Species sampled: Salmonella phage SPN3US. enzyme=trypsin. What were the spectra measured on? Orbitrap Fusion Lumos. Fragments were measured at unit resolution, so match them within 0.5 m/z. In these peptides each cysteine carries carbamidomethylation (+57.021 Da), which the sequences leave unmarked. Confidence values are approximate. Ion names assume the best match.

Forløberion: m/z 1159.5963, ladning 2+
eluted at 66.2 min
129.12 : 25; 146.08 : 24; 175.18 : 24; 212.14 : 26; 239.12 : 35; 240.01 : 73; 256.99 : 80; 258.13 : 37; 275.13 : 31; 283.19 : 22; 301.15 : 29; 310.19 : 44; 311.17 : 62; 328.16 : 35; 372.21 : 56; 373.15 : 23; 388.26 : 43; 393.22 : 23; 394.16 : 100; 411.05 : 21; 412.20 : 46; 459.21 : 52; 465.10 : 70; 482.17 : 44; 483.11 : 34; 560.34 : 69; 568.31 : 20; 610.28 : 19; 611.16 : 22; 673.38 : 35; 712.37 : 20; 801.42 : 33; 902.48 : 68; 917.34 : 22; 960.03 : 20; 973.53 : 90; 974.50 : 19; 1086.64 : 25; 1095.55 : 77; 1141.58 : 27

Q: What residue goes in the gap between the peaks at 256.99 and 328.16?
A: Observed difference: 71.17. Matching residue: alanine (A). Residue mass: 71.04.

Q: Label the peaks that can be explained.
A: {"y1-H2O+": 129.12, "b2-H2O+": 239.12, "b2-NH3+": 240.01, "b2+": 256.99, "y2+": 275.13, "b3-H2O+": 310.19, "b3-NH3+": 311.17, "b3+": 328.16, "y3+": 388.26, "b4-H2O+": 411.05, "b4-NH3+": 412.20, "y4+": 459.21, "b5-H2O+": 482.17, "y5+": 560.34, "b6-H2O+": 610.28, "b6-NH3+": 611.16, "y6+": 673.38, "b7-NH3+": 712.37, "y7+": 801.42, "y8+": 902.48, "y9+": 973.53, "y9+ M+1": 974.50, "y10+": 1086.64, "y21++": 1095.55}

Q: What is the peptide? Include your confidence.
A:
* QQATAQTETSDALATQLTALQK 99%